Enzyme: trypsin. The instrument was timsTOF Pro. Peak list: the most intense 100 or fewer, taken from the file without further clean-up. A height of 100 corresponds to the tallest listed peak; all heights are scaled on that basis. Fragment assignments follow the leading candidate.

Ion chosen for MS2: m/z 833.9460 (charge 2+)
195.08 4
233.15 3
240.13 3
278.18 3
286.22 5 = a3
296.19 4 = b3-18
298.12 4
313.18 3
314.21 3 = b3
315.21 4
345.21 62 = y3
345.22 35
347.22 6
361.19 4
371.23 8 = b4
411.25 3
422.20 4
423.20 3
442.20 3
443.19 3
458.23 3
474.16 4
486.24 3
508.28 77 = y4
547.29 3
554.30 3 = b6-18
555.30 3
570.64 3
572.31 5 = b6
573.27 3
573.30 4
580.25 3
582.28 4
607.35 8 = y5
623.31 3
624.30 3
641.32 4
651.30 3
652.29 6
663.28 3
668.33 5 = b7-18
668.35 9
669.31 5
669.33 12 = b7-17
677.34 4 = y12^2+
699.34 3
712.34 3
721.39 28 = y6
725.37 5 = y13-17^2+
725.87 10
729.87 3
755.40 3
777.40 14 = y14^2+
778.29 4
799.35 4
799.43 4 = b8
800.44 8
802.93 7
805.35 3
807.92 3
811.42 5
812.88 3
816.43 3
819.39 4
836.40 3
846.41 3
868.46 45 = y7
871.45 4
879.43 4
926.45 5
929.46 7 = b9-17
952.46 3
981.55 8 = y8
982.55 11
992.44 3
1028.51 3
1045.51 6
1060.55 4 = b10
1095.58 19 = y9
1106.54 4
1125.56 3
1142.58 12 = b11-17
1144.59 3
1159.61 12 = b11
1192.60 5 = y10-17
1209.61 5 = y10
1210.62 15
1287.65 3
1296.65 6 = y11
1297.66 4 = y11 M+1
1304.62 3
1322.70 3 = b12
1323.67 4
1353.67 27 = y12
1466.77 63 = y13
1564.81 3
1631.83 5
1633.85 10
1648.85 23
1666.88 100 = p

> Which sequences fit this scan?
LSIGSNNLFNVYPTK
Reliability: 0.99

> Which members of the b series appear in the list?
b3, b4, b6, b8, b10, b11 and b12.

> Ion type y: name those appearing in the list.
y3, y4, y5, y6, y7, y8, y9, y10, y11, y12, y13 and y14.

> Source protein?
Iron complex outermembrane recepter protein (SAMN05444388_105210, A0A1M5P2F0), residues 881 to 895.